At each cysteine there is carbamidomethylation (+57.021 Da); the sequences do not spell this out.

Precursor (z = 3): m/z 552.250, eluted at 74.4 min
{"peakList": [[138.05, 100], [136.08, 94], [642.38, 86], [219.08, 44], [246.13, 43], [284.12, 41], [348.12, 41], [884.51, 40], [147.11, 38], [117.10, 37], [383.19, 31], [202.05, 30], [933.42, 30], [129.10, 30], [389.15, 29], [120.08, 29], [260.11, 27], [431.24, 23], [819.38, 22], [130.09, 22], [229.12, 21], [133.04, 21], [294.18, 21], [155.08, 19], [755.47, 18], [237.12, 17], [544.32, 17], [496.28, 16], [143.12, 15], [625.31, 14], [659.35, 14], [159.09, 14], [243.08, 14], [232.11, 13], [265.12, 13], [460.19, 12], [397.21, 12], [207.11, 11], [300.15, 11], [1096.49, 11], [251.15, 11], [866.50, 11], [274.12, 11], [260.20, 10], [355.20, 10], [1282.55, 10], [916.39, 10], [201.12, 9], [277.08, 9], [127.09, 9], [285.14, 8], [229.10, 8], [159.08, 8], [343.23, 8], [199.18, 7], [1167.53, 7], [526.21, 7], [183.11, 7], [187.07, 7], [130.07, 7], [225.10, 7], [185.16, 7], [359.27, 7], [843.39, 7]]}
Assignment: VCLDAYNCDLHFK
Certainty: 99%
Other contenders: none found
Modifications: only the fixed ones; Chemical formula: C72H107N19O22S2; Backbone bonds with an ion: 11 of 12; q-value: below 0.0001; Source protein: Heterogeneous nuclear ribonucleoprotein U (hnrnpub, A0A8C4DD42); Position in protein: 216-228; Precursor neutral mass: 1653.728 Da; Stretches of unproven order: V1-C2
Ions assigned:
147.11  y1
294.18  y2
431.24  y3
544.32  y4
659.35  y5
819.38  y6
933.42  y7
1096.49  y8
1167.53  y9
1282.55  y10
260.11  b2
129.10  y1-H2O
130.09  y1-NH3
916.39  y7-NH3
232.11  a2
300.15  int(LDA)
389.15  int(CLD)
460.19  int(CLDA)
526.21  int(CDLH)
120.08  imm. F
133.04  imm. C(cam)
136.08  imm. Y
Another precursor seems to contribute: AM(ox)ELPADVIK, charge 2, m/z 551.79; its peaks: b2 219.08, y2 260.20, b3 348.12, y3 359.27, y6 642.38, y7 755.47, b8 843.39, y8 884.51

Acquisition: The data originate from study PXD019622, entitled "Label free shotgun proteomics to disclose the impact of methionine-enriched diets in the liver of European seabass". The biological material was derived from Dicentrarchus labrax. Sample details: material: liver; time: 85 days of feeding. The proteins were cleaved with trypsin. MS used: Q Exactive.